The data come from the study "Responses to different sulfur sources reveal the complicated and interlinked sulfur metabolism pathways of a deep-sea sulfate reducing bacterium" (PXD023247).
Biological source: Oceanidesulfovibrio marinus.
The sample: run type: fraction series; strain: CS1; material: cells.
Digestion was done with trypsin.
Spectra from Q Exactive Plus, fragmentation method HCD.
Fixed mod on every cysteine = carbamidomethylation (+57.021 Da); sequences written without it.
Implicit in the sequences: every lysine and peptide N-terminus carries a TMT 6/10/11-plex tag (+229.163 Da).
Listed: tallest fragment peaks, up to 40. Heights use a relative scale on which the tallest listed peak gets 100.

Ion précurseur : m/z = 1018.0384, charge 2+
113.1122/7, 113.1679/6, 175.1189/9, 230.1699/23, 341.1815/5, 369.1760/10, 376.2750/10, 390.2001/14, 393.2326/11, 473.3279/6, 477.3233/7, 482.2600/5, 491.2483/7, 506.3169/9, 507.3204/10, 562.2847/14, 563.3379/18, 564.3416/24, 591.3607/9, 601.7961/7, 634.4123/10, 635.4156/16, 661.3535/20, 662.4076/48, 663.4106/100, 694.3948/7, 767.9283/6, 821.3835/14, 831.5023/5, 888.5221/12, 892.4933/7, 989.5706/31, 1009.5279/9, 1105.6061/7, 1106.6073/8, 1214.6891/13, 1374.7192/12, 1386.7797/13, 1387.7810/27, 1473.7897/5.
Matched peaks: 175.12 = y_1 +R | 591.36 = y_5 | 1214.69 = y_11 | 1374.72 = y_12 +C | 1473.79 = y_13 +V | 390.20 = b_1 +C | 491.25 = b_2 +T | 562.28 = b_3 +A | 661.35 = b_4 +V | 821.38 = b_5 +C | 1009.53 = precursor-NH3^2+ | 230.17 = intact tag
Assignment: CTAVCPVNAIELGVFR
Probability correct: 90%
Other possibilities: none close
Modifications: only the fixed ones | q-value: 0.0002 | Protein: glutamate synthase (NADPH) (DQK91_01380, A0A6P1ZLD3) | Residues: 34-49 | Species: Oceanidesulfovibrio marinus | Neutral mass: 2034.062 Da